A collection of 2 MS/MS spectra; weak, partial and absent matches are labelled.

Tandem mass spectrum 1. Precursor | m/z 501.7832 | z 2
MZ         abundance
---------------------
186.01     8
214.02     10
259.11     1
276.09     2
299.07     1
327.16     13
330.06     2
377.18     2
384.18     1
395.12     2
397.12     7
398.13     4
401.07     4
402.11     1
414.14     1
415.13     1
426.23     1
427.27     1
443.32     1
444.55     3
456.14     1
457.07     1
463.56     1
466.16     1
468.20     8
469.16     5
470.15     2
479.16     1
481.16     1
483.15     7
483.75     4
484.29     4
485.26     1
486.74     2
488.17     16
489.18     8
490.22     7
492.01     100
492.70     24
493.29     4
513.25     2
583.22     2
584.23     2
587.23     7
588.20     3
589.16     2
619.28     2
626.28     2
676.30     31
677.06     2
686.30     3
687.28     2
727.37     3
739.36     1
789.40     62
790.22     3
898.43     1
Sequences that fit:
- QGEVVLTTR (0.60)
Ions assigned: 377.18 -> y3+, 186.01 -> b2+, 727.37 -> b7+, 397.12 -> b4-NH3+, 492.70 -> precursor-H2O++

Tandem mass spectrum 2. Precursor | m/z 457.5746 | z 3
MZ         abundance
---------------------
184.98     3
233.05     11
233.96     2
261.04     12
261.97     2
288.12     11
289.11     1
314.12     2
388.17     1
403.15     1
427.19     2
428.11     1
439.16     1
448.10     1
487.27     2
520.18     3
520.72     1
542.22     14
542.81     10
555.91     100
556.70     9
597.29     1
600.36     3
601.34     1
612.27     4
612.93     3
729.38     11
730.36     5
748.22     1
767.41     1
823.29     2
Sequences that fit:
- M[+15.9949]IKVENDHGIAK (0.70)
Ions assigned: 555.91 -> y10++, 612.27 -> y11++, 261.04 -> b2+, 600.36 -> b5-NH3+, 233.05 -> a2+, 601.34 -> b5-NH3+ M+1

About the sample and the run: The sample under study is from Homo sapiens. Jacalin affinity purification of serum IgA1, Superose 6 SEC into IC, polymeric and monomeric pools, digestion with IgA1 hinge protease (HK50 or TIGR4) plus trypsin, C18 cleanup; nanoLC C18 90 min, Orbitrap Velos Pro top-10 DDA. Digestion was done with trypsin. Data acquired on LTQ Orbitrap Velos. MS2 resolution: low (0.5 m/z tolerance).